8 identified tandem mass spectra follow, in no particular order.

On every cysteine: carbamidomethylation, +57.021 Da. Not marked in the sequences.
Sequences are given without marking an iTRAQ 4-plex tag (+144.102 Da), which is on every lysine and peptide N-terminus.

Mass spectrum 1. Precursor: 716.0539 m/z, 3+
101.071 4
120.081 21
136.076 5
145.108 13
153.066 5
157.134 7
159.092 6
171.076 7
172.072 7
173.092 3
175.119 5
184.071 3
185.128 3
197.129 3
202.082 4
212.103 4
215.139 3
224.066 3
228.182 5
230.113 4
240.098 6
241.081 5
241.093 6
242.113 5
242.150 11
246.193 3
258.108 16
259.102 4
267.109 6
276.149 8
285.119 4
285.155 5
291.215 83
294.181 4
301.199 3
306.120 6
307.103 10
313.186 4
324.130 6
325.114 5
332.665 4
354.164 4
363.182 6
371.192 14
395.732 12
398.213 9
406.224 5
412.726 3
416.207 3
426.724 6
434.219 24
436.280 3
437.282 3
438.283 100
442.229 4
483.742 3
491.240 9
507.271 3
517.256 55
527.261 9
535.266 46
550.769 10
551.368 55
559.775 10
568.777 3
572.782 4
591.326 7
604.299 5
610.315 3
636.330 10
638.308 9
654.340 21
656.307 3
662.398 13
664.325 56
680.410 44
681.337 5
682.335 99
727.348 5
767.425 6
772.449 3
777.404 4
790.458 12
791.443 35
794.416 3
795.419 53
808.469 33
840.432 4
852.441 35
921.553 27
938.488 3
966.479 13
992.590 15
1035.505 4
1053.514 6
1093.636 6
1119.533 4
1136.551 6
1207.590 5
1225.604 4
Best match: MSATFIGNSTAIQELFK (confidence 0.90); MASTFIGNSTAIQELFK (confidence 0.10)
The fragments do not clearly separate these candidates.
PTMs: only the fixed ones | Mass error: +0.7 ppm | Matched intensity: 81% | Measured neutral mass: 2145.140 Da
Fragment matches (best match): 291.215: y1 +K, 438.283: y2 +F, 551.368: y3 +L, 680.410: y4 +E, 808.469: y5 +Q, 921.553: y6 +I, 992.590: y7 +A, 1093.636: y8 +T, 276.149: b1 +M, 363.182: b2 +S, 434.219: b3 +A, 535.266: b4 +T, 682.335: b5 +F, 795.419: b6 +I, 852.441: b7 +G, 966.479: b8 +N, 1053.514: b9 +S, 1225.604: b11 +TA, 662.398: y4-H2O, 790.458: y5-H2O, 791.443: y5-NH3, 395.732: y5-H2O++, 416.207: b3-H2O, 517.256: b4-H2O, 664.325: b5-H2O, 777.404: b6-H2O, 1035.505: b9-H2O, 1136.551: b10-H2O, 1207.590: b11-H2O, 406.224: a3, 507.271: a4, 654.340: a5, 767.425: a6, 938.488: a8, 157.134: internal AI-CO, 172.072: internal GN, 173.092: internal AT, 184.071: internal NS-H2O, 185.128: internal AI, 202.082: internal NS, 230.113: internal QE-CO, 240.098: internal QE-H2O, 241.093: internal GNS-H2O, 242.150: internal IQ, 258.108: internal QE, 259.102: internal GNS, 285.155: internal IGN, 313.186: internal AIQ, 371.192: internal IQE, 442.229: internal AIQE, 101.071: Q immonium, 120.081: F immonium, 145.108: intact tag

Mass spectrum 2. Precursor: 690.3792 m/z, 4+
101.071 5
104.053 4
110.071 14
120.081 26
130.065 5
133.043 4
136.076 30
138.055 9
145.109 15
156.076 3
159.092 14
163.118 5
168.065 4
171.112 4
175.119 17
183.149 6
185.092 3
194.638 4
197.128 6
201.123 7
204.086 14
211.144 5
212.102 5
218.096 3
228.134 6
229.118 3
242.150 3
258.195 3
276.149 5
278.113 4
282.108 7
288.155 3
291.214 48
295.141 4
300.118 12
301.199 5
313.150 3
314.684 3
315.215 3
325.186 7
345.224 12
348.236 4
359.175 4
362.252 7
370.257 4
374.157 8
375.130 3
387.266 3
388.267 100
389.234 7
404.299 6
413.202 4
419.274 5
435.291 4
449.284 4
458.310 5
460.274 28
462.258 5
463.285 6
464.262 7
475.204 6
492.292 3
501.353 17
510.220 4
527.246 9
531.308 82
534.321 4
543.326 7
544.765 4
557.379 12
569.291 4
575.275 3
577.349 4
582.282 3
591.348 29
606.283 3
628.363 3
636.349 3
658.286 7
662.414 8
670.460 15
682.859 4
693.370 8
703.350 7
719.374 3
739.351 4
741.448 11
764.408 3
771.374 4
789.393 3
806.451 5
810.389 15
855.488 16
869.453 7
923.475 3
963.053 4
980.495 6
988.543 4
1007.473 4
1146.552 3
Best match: MLAAPINPSDINMIQGNYGLLPK (confidence 0.90)
PTMs: only the fixed ones | Mass error: +2.7 ppm | Matched intensity: 48% | Measured neutral mass: 2757.488 Da
Fragment matches: 291.214: y1 +K, 388.267: y2 +P, 194.638: y2++, 501.353: y3 +L, 276.149: b1 +M, 389.234: b2 +L, 460.274: b3 +A, 531.308: b4 +A, 628.363: b5 +P, 741.448: b6 +I, 855.488: b7 +N, 370.257: y2-H2O, 988.543: y8-NH3, 282.108: internal PSD-H2O, 300.118: internal PSD, 325.186: internal PIN, 359.175: internal INM, 413.202: internal PSDI, 527.246: internal PSDIN, 658.286: internal PSDINM, 101.071: Q immonium, 104.053: M immonium, 136.076: Y immonium, 145.109: intact tag

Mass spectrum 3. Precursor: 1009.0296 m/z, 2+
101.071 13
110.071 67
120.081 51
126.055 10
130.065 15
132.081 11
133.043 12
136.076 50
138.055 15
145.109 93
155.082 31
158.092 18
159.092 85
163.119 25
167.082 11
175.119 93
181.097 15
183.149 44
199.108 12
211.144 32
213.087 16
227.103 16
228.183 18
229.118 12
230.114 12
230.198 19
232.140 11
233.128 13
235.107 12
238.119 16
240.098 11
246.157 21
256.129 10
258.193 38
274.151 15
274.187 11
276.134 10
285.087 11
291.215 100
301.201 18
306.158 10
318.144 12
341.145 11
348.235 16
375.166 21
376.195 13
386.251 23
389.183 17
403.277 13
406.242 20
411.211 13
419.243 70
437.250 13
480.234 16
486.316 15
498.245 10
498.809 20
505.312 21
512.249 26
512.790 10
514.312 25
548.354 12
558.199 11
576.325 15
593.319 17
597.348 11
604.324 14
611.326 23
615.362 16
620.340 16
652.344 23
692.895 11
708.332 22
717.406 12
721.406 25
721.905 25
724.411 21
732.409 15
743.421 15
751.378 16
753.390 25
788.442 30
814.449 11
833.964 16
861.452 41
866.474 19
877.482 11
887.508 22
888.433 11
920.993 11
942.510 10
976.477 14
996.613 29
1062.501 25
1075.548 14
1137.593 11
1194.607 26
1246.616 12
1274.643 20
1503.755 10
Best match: LQQTQAQVDEVVDIMR (confidence 0.99)
PTMs: only the fixed ones | Mass error: +0.7 ppm | Matched intensity: 28% | Measured neutral mass: 2016.045 Da
Fragment matches: 175.119: y1 +R, 306.158: y2 +M, 419.243: y3 +I, 732.409: y6 +VVD, 861.452: y7 +E, 976.477: y8 +D, 1075.548: y9 +V, 1274.643: y11 +AQ, 1503.755: y13 +TQ, 258.193: b1 +L, 386.251: b2 +Q, 514.312: b3 +Q, 615.362: b4 +T, 743.421: b5 +Q, 814.449: b6 +A, 942.510: b7 +Q, 158.092: y1-NH3, 480.234: y8-NH3++, 597.348: b4-H2O, 230.198: a1, 486.316: a3, 101.071: Q immonium, 145.109: intact tag

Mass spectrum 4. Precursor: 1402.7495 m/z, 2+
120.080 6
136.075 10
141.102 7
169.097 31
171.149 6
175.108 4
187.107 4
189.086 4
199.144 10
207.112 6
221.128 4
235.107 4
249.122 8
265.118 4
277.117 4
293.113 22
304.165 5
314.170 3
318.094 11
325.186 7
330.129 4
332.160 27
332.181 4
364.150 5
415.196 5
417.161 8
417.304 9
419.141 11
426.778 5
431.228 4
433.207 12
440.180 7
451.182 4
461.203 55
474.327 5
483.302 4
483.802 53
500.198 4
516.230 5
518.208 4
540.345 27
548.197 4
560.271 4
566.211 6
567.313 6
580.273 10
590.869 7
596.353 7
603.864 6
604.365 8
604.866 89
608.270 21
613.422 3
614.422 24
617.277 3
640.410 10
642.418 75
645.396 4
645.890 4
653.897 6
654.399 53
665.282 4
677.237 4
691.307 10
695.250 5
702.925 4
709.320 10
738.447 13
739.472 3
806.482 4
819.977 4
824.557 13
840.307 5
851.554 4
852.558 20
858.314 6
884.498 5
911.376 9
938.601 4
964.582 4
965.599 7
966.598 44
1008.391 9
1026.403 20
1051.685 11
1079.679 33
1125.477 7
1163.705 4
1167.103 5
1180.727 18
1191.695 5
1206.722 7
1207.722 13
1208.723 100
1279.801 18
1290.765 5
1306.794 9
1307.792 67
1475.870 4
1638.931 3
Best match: KGPAPLNLEVPAYEFTSDDVVVVG (confidence 0.99)
PTMs: only the fixed ones | Mass error: -1.5 ppm | Matched intensity: 53% | Measured neutral mass: 2803.484 Da
Fragment matches: 175.108: y2 +VG, 417.304: b1 +K, 474.327: b2 +G, 642.418: b4 +PA, 739.472: b5 +P, 852.558: b6 +L, 966.598: b7 +N, 1079.679: b8 +L, 1208.723: b9 +E, 1307.792: b10 +V, 1475.870: b12 +PA, 738.447: b12++, 1638.931: b13 +Y, 819.977: b13++, 884.498: b14++ +E, 1167.103: b19++, 1191.695: b9-NH3, 1290.765: b10-NH3, 614.422: a4, 824.557: a6, 938.601: a7, 1051.685: a8, 1180.727: a9, 1279.801: a10, 314.170: internal DVV, 318.094: internal SDD, 325.186: internal PLN, 330.129: internal DDV, 332.160: internal PAY, 364.150: internal AYE, 417.161: internal SDDV, 419.141: internal TSDD, 431.228: internal VPAY, 440.180: internal YEF, 451.182: internal FTSD, 461.203: internal PAYE, 567.313: internal PLNLE, 608.270: internal PAYEF, 709.320: internal PAYEFT, 120.080: F immonium, 136.075: Y immonium

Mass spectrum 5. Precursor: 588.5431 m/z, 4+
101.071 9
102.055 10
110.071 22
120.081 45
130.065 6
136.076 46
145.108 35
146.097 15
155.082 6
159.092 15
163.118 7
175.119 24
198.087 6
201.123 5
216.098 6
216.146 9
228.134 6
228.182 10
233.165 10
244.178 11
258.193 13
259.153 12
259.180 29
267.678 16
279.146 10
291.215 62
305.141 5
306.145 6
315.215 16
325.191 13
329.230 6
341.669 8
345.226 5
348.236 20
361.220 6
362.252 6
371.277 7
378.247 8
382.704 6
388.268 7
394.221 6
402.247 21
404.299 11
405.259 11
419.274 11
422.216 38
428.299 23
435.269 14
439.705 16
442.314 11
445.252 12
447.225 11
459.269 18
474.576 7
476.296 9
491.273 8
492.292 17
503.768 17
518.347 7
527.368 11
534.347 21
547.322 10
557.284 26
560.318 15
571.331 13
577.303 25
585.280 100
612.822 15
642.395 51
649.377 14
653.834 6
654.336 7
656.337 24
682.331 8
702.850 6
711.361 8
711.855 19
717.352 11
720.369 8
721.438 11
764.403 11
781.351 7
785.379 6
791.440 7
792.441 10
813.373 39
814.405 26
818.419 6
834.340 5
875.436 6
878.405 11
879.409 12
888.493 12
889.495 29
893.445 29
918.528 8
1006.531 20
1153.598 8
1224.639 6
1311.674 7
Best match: NYYPMVQSAFIEDDKSR (confidence 0.99)
PTMs: only the fixed ones | Mass error: -3.2 ppm | Matched intensity: 48% | Measured neutral mass: 2350.143 Da
Fragment matches: 175.119: y1 +R, 534.347: y3 +KS, 267.678: y3++, 649.377: y4 +D, 325.191: y4++, 764.403: y5 +D, 382.704: y5++, 893.445: y6 +E, 447.225: y6++, 1006.531: y7 +I, 503.768: y7++, 1153.598: y8 +F, 577.303: y8++, 1224.639: y9 +A, 612.822: y9++, 1311.674: y10 +S, 656.337: y10++, 720.369: y11++ +Q, 557.284: y13+++ +MV, 259.153: b1 +N, 422.216: b2 +Y, 585.280: b3 +Y, 682.331: b4 +P, 813.373: b5 +M, 875.436: y6-H2O, 711.361: y11-H2O++, 711.855: y11-NH3++, 394.221: a2, 654.336: a4, 785.379: a5, 198.087: internal QS-H2O, 216.098: internal QS, 228.134: internal VQ, 306.145: internal SAF, 101.071: Q immonium, 102.055: E immonium, 120.081: F immonium, 136.076: Y immonium, 145.108: intact tag

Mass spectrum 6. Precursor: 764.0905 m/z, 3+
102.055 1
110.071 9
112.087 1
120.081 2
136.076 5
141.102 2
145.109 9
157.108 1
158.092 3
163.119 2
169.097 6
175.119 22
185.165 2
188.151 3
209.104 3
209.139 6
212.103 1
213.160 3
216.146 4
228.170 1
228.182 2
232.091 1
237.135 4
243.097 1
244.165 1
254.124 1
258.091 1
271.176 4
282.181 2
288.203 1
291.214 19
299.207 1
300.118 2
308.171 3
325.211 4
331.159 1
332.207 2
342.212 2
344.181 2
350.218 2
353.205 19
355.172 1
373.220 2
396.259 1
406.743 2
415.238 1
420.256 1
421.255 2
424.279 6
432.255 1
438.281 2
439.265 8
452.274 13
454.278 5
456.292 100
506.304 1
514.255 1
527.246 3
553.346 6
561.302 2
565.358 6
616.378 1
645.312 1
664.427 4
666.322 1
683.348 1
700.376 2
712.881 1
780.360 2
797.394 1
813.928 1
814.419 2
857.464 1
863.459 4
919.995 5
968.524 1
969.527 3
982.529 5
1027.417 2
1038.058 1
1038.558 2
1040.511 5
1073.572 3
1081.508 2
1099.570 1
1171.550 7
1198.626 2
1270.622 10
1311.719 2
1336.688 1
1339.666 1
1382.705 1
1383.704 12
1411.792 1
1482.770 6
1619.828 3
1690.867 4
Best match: AHVIVMAATNRPNSIDPALR (confidence 0.99)
PTMs: only the fixed ones | Mass error: -0.0 ppm | Matched intensity: 65% | Measured neutral mass: 2289.250 Da
Fragment matches: 175.119: y1 +R, 288.203: y2 +L, 456.292: y4 +PA, 982.529: y9, 712.881: y13++, 813.928: y15++ +MA, 863.459: y16++ +V, 919.995: y17++ +I, 969.527: y18++ +V, 1038.058: y19++ +H, 216.146: b1 +A, 353.205: b2 +H, 452.274: b3 +V, 565.358: b4 +I, 664.427: b5 +V, 157.108: y1-H2O, 158.092: y1-NH3, 271.176: y2-NH3, 342.212: y3-NH3, 438.281: y4-H2O, 439.265: y4-NH3, 561.302: y10-NH3++, 1336.688: y12-NH3, 188.151: a1, 325.211: a2, 424.279: a3, 141.102: internal PA-CO, 169.097: internal PA, 185.165: internal VI-CO, 209.139: internal HV-CO, 212.103: internal PN, 213.160: internal VI, 237.135: internal HV, 282.181: internal PAL, 350.218: internal HVI, 415.238: internal IVMA, 527.246: internal PNSID, 110.071: H immonium, 112.087: R-NH3 immonium, 145.109: intact tag, 1038.558: y19++ 13C

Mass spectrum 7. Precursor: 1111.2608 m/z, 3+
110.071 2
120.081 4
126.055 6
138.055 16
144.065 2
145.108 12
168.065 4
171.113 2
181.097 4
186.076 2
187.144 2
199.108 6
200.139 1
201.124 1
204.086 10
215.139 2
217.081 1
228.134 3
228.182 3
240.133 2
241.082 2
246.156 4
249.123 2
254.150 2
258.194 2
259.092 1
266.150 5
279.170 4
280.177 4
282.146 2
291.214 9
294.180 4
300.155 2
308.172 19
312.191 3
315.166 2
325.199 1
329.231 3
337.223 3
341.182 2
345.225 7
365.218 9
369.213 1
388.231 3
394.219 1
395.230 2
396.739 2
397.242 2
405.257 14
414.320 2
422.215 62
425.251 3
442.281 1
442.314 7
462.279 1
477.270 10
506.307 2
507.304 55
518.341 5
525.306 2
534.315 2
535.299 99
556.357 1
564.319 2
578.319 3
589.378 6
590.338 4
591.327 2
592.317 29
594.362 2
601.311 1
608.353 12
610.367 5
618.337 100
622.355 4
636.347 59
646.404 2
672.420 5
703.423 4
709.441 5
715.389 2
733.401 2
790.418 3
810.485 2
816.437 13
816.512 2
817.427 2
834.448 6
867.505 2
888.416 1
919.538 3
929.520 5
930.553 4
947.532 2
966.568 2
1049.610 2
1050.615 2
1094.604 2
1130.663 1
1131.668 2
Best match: TVPPAVTGVTFLSGGQSEEEASINLNAINK (confidence 0.90)
PTMs: only the fixed ones | Mass error: +1.6 ppm | Matched intensity: 13% | Measured neutral mass: 3330.761 Da
Fragment matches: 291.214: y1 +K, 405.257: y2 +N, 518.341: y3 +I, 589.378: y4 +A, 703.423: y5 +N, 816.512: y6 +L, 930.553: y7 +N, 1130.663: y9 +SI, 246.156: b1 +T, 345.225: b2 +V, 442.281: b3 +P, 610.367: b5 +PA, 709.441: b6 +V, 810.485: b7 +T, 867.505: b8 +G, 966.568: b9 +V, 388.231: y2-NH3, 1049.610: b10-H2O, 120.081: F immonium, 145.108: intact tag, 1050.615: b10-H2O 13C, 1131.668: y9 13C

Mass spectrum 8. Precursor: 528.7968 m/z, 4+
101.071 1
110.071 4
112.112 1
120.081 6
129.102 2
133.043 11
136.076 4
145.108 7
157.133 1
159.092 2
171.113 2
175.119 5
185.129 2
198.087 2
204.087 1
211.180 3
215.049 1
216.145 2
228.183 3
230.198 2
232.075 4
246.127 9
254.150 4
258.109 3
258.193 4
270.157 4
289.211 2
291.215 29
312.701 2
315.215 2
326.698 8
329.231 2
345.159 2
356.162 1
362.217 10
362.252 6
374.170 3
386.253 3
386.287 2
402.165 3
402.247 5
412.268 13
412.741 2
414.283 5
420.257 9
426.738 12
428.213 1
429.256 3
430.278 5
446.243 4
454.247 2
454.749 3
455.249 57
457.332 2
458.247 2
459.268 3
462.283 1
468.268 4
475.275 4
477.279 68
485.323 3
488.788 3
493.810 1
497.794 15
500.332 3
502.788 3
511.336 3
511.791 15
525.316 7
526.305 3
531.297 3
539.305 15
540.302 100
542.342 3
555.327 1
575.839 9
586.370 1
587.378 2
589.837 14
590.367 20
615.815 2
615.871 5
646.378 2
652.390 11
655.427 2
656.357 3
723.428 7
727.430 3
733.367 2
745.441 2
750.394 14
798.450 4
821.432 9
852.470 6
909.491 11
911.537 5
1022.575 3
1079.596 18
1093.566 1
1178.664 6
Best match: VSHALAEGLGVIACIGEK (confidence 0.99)
PTMs: only the fixed ones | Mass error: -3.4 ppm | Matched intensity: 72% | Measured neutral mass: 2111.158 Da
Fragment matches: 291.215: y1 +K, 420.257: y2 +E, 477.279: y3 +G, 590.367: y4 +I, 750.394: y5 +C, 821.432: y6 +A, 468.268: b3 +VSH, 539.305: b4 +A, 270.157: b4++, 652.390: b5 +L, 326.698: b5++, 723.428: b6 +A, 362.217: b6++, 852.470: b7 +E, 426.738: b7++, 909.491: b8 +G, 455.249: b8++, 1022.575: b9 +L, 511.791: b9++, 1079.596: b10 +G, 540.302: b10++, 1178.664: b11 +V, 589.837: b11++, 646.378: b12++ +I, 402.247: y2-H2O, 459.268: y3-H2O, 733.367: y5-NH3, 446.243: b8-H2O++, 502.788: b9-H2O++, 531.297: b10-H2O++, 157.133: internal AL-CO, 171.113: internal GL, 185.129: internal AL, 232.075: internal AC, 258.109: internal AEG, 345.159: internal IAC, 110.071: H immonium, 133.043: C(cam) immonium, 145.108: intact tag

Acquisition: The sample analysed here came from Mus musculus. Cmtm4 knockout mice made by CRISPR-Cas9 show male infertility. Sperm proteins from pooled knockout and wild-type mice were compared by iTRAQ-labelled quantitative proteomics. The sample: material: sperm; itraq mix: Cmtm4 knockout and wild type. For digestion, trypsin was used. What were the spectra measured on? Q Exactive.